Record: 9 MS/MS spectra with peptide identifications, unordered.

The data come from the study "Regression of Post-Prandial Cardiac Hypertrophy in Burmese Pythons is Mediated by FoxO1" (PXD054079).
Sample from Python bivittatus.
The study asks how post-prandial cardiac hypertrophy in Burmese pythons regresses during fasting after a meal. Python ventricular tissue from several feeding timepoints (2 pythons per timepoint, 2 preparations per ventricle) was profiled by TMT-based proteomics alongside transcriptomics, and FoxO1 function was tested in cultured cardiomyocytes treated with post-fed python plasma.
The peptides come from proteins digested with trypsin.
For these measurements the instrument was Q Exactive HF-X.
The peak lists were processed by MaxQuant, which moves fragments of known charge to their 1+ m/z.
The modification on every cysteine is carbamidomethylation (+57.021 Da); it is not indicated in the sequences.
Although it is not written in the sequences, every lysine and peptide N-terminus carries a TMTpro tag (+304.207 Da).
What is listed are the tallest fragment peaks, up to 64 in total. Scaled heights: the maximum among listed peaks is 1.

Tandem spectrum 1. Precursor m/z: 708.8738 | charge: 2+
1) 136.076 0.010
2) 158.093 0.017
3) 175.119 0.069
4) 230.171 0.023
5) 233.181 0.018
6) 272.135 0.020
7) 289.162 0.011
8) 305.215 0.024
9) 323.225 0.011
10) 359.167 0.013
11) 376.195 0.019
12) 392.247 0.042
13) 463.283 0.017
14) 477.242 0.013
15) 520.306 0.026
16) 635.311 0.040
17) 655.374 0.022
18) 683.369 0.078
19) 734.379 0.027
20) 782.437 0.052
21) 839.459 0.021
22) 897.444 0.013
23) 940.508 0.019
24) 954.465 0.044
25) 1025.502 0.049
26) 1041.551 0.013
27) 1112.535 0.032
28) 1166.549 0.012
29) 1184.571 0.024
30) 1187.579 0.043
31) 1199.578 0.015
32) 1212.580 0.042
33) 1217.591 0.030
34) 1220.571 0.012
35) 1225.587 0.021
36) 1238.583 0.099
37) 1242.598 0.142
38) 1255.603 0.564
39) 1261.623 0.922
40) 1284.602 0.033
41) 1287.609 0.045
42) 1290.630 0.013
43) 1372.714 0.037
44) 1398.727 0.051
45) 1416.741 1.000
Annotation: y1 +R (175.119), y2 +N (289.162), y3 +S (376.195), y4 +T (477.242), y6 +GT (635.311), y7 +V (734.379), y8 +Y (897.444), y9 +G (954.465), y10 +A (1025.502), b1 +S (392.247), b2 +A (463.283), b3 +G (520.306), b4 +Y (683.369), b5 +V (782.437), b6 +G (839.459), b7 +T (940.508), b8 +T (1041.551), y1-NH3 (158.093), y2-NH3 (272.135), y3-NH3 (359.167), a4 (655.374), parent (1416.741), Y immonium (136.076), cleaved tag (305.215)
Sequences that fit: {"SAGYVGTTSNR": "99%"}
Mods: only the fixed ones
Calculated monoisotopic mass: 1415.7329 Da
Error: +0.1 ppm
Order not fixed by the main ion series: none

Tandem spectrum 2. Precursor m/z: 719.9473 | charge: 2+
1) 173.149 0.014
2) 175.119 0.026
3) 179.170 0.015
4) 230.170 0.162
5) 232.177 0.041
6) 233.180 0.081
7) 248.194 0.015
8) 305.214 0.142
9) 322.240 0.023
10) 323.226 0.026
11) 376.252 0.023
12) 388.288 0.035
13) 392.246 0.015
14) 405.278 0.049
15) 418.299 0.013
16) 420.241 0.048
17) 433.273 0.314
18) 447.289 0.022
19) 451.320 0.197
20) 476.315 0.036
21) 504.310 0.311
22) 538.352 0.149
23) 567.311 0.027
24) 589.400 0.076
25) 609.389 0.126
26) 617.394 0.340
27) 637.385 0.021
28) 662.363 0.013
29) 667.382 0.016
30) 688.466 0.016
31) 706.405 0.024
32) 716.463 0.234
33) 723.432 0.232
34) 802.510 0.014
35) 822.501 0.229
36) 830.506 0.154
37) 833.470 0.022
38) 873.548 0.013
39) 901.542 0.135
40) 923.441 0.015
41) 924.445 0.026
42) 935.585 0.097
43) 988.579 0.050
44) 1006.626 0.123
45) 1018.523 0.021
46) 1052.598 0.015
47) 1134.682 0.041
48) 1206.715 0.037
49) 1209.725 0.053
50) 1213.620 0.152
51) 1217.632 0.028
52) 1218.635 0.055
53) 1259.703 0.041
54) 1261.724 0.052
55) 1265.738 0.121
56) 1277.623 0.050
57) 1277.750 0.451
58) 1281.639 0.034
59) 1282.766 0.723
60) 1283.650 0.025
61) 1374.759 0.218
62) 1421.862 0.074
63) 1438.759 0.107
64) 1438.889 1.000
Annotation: y1 +K (451.320), y2 +S (538.352), y3 +A (609.389), y4 +N (723.432), y5 +V (822.501), y6 +I (935.585), y7 +A (1006.626), b1 +Q (433.273), b2 +A (504.310), b3 +I (617.394), b4 +V (716.463), b5 +N (830.506), b6 +A (901.542), b7 +S (988.579), y4-NH3 (706.405), a1 (405.278), a2 (476.315), a3 (589.400), a4 (688.466), a5 (802.510), a6 (873.548), parent (1438.889), cleaved tag (305.214)
Sequences that fit: {"QAIVNASK": "99%"}
Mods: only the fixed ones
Calculated monoisotopic mass: 1437.8801 Da
Error: -0.0 ppm
Order not fixed by the main ion series: none

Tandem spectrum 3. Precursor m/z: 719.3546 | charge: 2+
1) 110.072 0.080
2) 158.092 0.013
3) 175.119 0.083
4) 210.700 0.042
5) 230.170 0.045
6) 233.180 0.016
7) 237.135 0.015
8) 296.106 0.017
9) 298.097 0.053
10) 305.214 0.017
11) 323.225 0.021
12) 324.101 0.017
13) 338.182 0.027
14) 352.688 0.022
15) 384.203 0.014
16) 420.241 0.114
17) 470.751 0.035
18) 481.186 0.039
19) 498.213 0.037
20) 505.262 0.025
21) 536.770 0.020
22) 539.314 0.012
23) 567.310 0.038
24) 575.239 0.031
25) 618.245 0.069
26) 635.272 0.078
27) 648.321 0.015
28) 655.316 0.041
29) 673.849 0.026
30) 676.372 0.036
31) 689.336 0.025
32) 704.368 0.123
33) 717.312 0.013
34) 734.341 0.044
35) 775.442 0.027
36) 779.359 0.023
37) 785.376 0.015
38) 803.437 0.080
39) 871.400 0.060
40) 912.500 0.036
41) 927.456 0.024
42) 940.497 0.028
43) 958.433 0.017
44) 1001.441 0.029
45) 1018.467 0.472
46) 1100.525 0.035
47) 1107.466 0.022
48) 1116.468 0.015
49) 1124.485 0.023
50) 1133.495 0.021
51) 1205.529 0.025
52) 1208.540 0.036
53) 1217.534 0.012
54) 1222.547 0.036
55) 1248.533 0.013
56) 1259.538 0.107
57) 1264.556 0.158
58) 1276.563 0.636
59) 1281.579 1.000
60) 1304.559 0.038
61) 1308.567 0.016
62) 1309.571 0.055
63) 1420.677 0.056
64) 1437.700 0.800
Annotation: y1 +R (175.119), y2 +Y (338.182), y3 +C (498.213), y4 +H (635.272), y5 +V (734.341), y6 +H (871.400), y7 +F (1018.467), b1 +D (420.241), b2 +F (567.310), b3 +H (704.368), b4 +V (803.437), b5 +H (940.497), b5++ (470.751), b6 +C (1100.525), y1-NH3 (158.092), y3-NH3 (481.186), y4-NH3 (618.245), y5-NH3 (717.312), y7-NH3 (1001.441), a2 (539.314), a3 (676.372), a4 (775.442), a5 (912.500), parent (1437.700), int FHV (384.203), H immonium (110.072), cleaved tag (305.214)
Sequences that fit: {"DFHVHCYR": "99%"}
Mods: only the fixed ones
Calculated monoisotopic mass: 1436.6944 Da
Error: +0.2 ppm
Order not fixed by the main ion series: none

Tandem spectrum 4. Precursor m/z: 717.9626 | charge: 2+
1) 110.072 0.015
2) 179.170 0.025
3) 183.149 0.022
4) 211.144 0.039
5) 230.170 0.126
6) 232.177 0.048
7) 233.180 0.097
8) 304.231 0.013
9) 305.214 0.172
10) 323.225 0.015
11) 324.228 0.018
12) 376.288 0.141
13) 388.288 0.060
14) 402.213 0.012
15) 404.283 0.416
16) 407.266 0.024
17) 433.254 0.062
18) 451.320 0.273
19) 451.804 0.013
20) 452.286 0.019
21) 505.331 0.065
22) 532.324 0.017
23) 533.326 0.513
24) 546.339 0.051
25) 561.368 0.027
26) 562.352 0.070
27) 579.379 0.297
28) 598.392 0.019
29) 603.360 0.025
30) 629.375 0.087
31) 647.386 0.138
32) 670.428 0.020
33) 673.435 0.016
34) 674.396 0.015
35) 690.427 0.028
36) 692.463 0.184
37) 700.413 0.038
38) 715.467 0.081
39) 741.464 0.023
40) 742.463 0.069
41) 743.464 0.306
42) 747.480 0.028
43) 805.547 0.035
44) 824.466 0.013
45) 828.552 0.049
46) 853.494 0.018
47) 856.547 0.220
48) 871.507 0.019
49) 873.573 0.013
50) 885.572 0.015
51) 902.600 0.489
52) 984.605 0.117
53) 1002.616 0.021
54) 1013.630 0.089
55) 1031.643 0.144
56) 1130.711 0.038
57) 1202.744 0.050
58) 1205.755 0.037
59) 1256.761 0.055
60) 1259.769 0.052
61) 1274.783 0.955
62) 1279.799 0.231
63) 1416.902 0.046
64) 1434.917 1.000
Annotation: y1 +K (451.320), y2 +Q (579.379), y3 +I (692.463), y4 +L (805.547), y5 +P (902.600), y5++ (451.804), y6 +E (1031.643), b1 +V (404.283), b2 +E (533.326), b4 +PL (743.464), b5 +I (856.547), b6 +Q (984.605), y2-H2O (561.368), y2-NH3 (562.352), y5-NH3 (885.572), y6-H2O (1013.630), a1 (376.288), a2 (505.331), a4 (715.467), a5 (828.552), parent (1434.917), int PL-CO (183.149), int PL (211.144), int PLI (324.228), int PLIQ (452.286), cleaved tag (305.214)
Sequences that fit: {"VEPLIQK": "99%"}
Mods: only the fixed ones
Calculated monoisotopic mass: 1433.9103 Da
Error: +0.2 ppm
Order not fixed by the main ion series: none

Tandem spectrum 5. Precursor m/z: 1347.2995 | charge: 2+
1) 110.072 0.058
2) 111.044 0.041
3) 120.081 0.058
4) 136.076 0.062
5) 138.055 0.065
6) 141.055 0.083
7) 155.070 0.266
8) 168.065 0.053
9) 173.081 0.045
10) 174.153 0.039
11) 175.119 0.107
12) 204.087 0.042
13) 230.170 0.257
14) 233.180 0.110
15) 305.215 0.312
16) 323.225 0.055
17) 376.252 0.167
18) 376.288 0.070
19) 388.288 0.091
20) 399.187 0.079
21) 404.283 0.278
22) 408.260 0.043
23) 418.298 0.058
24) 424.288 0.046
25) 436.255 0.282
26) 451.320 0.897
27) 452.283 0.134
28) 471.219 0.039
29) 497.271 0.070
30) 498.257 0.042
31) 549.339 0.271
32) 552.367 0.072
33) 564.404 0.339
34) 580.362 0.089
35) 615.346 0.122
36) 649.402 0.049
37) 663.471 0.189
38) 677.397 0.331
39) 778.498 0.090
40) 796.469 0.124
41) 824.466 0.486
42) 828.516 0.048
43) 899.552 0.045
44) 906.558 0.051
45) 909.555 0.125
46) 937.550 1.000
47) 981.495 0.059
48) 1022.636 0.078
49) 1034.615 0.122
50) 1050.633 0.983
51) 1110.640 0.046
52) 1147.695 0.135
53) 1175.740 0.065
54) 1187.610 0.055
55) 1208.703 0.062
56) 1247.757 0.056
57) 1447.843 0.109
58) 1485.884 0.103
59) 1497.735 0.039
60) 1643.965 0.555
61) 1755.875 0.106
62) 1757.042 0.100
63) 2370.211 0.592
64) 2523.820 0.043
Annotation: y1 +K (451.320), y2 +I (564.404), y3 +V (663.471), y4 +D (778.498), y5 +Q (906.558), y6 +Q (1034.615), y10 (1447.843), y12 +PV (1643.965), y13 +L (1757.042), b1 +M (436.255), b2 +L (549.339), b3 +Q (677.397), b4 +F (824.466), b5 +L (937.550), b6 +L (1050.633), b7 +P (1147.695), a1 (408.260), a3 (649.402), a4 (796.469), a5 (909.555), a6 (1022.636), int QQDV (471.219), int PVATQ (497.271), F immonium (120.081), cleaved tag (305.215)
Sequences that fit: {"MLQFLLPVATQIQQDVIK": "99%"}
Mods: only the fixed ones
Calculated monoisotopic mass: 2692.5847 Da
Error: -0.1 ppm
Order not fixed by the main ion series: A9-I12

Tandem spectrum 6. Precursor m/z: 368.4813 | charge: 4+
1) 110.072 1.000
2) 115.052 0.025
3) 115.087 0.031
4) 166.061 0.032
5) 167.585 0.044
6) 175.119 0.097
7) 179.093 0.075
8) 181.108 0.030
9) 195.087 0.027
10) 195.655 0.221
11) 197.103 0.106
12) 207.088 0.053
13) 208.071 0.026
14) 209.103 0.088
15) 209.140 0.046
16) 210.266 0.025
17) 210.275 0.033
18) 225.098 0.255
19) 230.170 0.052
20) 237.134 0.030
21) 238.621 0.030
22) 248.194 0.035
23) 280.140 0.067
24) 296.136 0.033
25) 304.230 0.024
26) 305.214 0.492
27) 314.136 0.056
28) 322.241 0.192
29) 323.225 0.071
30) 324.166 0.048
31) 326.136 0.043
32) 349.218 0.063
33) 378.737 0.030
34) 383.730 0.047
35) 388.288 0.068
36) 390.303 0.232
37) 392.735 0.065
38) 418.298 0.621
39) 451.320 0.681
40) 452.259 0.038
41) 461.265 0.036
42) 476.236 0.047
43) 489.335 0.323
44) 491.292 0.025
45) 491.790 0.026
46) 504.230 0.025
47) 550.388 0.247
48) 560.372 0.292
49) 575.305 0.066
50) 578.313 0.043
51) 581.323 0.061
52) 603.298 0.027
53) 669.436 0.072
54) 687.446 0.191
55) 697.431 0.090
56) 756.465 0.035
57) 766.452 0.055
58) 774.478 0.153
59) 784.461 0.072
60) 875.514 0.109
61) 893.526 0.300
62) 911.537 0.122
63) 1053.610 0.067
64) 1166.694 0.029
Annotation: y1 +K (451.320), y2 +V (550.388), y3 +H (687.446), y4 +S (774.478), y5 +H (911.537), y6++ +A (491.790), y7 +A (1053.610), b1 +I (418.298), b2 +A (489.335), b3 +A (560.372), b4 +H (697.431), b4++ (349.218), b5 +S (784.461), b5++ (392.735), b6++ +H (461.265), y3-H2O (669.436), y4-H2O (756.465), y4-H2O++ (378.737), y5-H2O (893.526), b5-H2O (766.452), b5-H2O++ (383.730), b6-H2O++ (452.259), a1 (390.303), int AH-CO (181.108), int HS-CO (197.103), int HS-H2O (207.088), int AH (209.103), int HV-CO (209.140), int HS (225.098), int HV (237.134), int AAH (280.140), int AHS (296.136), int SHV (324.166), H immonium (110.072), cleaved tag (305.214)
Sequences that fit: {"IAAHSHVK": "99%"}
Mods: only the fixed ones
Calculated monoisotopic mass: 1469.8964 Da
Error: -0.2 ppm
Order not fixed by the main ion series: none

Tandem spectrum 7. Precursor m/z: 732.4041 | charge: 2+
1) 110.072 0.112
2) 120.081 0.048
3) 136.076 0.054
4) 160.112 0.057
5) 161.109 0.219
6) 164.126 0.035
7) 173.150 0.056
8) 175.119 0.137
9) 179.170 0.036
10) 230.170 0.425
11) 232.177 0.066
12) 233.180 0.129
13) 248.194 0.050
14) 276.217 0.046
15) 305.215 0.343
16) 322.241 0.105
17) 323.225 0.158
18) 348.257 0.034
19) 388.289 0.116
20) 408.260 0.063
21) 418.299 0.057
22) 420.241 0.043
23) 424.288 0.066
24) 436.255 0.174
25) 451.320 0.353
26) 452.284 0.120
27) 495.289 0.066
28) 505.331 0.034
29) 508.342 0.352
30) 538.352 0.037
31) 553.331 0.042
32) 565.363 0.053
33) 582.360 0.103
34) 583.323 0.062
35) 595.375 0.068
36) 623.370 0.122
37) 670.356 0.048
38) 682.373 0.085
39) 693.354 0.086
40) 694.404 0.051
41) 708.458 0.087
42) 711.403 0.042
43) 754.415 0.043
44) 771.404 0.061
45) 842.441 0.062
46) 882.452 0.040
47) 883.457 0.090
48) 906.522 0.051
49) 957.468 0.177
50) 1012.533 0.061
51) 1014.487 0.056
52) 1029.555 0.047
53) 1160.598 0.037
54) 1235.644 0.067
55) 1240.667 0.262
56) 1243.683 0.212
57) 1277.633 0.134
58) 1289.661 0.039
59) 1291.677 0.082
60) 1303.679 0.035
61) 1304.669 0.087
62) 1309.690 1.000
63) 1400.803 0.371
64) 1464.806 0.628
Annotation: y1 +K (451.320), y2 +M (582.360), y3 +E (711.403), y6 +TEA (1012.533), b1 +F (452.284), b2 +T (553.331), b3 +E (682.373), b5 +AE (882.452), a1 (424.288), F immonium (120.081), cleaved tag (305.215)
Sequences that fit: {"FTEAEMK": "90%"}
Mods: only the fixed ones
Calculated monoisotopic mass: 1462.7987 Da
Error: -3.4 ppm
Order not fixed by the main ion series: none

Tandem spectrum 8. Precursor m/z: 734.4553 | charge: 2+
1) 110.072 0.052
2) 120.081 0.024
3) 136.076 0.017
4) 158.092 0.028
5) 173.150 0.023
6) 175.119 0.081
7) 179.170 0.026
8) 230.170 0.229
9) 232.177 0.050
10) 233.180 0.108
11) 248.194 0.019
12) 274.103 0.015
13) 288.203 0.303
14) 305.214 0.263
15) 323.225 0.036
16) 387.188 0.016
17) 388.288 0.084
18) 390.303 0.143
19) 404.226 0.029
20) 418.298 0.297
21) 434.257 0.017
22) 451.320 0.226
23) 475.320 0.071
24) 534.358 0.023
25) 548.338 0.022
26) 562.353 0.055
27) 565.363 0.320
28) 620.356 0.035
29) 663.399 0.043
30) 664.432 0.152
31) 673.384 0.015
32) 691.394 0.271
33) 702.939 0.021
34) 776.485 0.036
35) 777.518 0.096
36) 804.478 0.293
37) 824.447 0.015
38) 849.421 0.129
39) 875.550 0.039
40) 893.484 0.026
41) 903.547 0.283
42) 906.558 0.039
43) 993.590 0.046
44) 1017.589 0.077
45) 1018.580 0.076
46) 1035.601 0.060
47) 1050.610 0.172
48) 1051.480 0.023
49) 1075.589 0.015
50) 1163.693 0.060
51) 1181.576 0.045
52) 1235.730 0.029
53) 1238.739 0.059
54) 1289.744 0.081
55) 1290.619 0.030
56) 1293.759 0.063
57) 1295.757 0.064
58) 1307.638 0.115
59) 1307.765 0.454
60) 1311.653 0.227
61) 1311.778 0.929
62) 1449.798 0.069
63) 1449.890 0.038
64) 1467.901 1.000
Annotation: y1 +K (451.320), y2 +N (565.363), y3 +V (664.432), y4 +L (777.518), y5 +E (906.558), y6 +S (993.590), y7 +G (1050.610), b1 +L (418.298), b2 +G (475.320), b3 +S (562.353), b4 +E (691.394), b5 +L (804.478), b6 +V (903.547), b7 +N (1017.589), y2-NH3 (548.338), b4-H2O (673.384), a1 (390.303), a3 (534.358), a4 (663.399), a5 (776.485), a6 (875.550), parent (1467.901), int GSE (274.103), int GSEL (387.188), cleaved tag (305.214), b7 isotope (1018.580)
Sequences that fit: {"LGSELVNK": "99%"}
Mods: only the fixed ones
Calculated monoisotopic mass: 1466.8954 Da
Error: +0.5 ppm
Order not fixed by the main ion series: none

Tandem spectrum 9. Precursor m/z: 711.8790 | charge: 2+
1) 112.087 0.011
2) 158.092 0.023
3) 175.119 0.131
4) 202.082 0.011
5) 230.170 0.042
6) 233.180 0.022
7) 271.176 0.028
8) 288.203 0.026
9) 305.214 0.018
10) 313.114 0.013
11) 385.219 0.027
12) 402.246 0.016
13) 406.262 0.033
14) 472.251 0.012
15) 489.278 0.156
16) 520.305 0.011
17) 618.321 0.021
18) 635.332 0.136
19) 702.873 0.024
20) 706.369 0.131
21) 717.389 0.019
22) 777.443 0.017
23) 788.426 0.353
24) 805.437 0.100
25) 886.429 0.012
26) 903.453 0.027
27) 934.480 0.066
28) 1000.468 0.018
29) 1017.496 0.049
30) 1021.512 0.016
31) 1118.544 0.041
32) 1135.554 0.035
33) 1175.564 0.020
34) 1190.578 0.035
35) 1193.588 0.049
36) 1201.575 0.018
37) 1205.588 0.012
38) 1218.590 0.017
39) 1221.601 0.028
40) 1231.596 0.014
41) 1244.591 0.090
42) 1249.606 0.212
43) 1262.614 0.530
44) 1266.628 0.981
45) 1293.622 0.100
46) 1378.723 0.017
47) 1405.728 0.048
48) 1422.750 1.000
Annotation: y1 +R (175.119), y2 +L (288.203), y3 +N (402.246), y4 +S (489.278), y5 +E (618.321), y6 +V (717.389), y7 +A (788.426), y8 +D (903.453), y9 +N (1017.496), b1 +T (406.262), b2 +N (520.305), b3 +D (635.332), b4 +A (706.369), b5 +V (805.437), b6 +E (934.480), b7 +S (1021.512), b8 +N (1135.554), y1-NH3 (158.092), y2-NH3 (271.176), y3-NH3 (385.219), y4-NH3 (472.251), y8-NH3 (886.429), y9-NH3 (1000.468), a5 (777.443), parent-H2O++ (702.873), parent (1422.750), R-NH3 immonium (112.087), cleaved tag (305.214)
Sequences that fit: {"TNDAVESNLR": "99%"}
Mods: only the fixed ones
Calculated monoisotopic mass: 1421.7435 Da
Error: -0.0 ppm
Order not fixed by the main ion series: none